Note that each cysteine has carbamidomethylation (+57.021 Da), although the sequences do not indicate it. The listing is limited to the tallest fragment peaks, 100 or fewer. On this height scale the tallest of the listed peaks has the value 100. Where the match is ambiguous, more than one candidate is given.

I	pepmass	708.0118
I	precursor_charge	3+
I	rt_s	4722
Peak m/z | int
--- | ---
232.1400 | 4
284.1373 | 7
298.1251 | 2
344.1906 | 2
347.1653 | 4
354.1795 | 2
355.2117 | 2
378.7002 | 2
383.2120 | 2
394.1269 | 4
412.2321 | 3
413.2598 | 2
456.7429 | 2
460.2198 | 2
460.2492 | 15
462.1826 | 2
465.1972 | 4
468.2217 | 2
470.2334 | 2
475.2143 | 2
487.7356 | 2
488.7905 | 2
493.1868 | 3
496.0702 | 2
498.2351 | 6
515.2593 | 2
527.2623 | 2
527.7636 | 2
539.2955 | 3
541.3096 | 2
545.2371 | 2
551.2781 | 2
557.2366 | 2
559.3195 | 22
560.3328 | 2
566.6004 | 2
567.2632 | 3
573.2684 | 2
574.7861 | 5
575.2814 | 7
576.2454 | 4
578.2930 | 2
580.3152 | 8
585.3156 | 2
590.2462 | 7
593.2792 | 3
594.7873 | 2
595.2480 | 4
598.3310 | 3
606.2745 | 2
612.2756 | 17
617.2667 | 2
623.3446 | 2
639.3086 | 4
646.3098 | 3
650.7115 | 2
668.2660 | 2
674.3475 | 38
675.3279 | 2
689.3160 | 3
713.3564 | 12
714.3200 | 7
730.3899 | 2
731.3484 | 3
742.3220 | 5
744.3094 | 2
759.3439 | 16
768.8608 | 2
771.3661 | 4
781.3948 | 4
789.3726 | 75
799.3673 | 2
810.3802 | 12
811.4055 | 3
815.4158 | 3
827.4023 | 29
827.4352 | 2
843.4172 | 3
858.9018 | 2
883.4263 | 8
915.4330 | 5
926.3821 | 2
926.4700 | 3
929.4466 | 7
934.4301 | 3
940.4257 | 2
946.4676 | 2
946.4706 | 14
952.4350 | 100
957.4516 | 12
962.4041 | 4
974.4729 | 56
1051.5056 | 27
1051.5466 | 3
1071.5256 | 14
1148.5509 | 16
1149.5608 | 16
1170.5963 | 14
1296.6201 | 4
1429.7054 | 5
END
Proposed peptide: SKPWVDNFPVYDDVLDGR, firm, 99%
PTMs: none | Molecular formula: C97H140N24O30 | Backbone bonds with an ion: 12 of 17 | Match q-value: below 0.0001 | Protein match: Uncharacterized protein LOC109080562 isoform X1 (LOC109080562, A0A9Q9XMN2) | Residues: 263-280 | Measured neutral mass: 2121.014 Da | Order taken from the database: S1-V5, G17-R18
Annotation:
- y2, 232.1400
- PW internal, 284.1373
- y3, 347.1653
- YDD internal, 394.1269
- KPW internal, 412.2321
- y4, 460.2492
- PVYD internal, 475.2143
- b8++, 487.7356
- PWVD internal, 498.2351
- b9-H2O++, 527.2623
- b9-H2O++ M+1, 527.7636
- y5-H2O, 541.3096
- y5, 559.3195
- y10++, 574.7861
- b5-H2O, 580.3152
- PVYDD internal, 590.2462
- b5, 598.3310
- PWVDN internal, 612.2756
- y11-H2O++, 639.3086
- y6, 674.3475
- PVYDDV internal, 689.3160
- b6, 713.3564
- PWVDNF internal, 759.3439
- y7-H2O, 771.3661
- y7, 789.3726
- b7-NH3, 810.3802
- b7, 827.4023
- y8-H2O, 934.4301
- a8, 946.4706
- y8, 952.4350
- b8-NH3, 957.4516
- b8, 974.4729
- y9, 1051.5056
- b9, 1071.5256
- y10, 1148.5509
- y10 M+1, 1149.5608
- b10, 1170.5963

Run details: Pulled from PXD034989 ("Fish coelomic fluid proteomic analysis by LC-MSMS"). The protease here was trypsin. These spectra were measured on timsTOF Pro.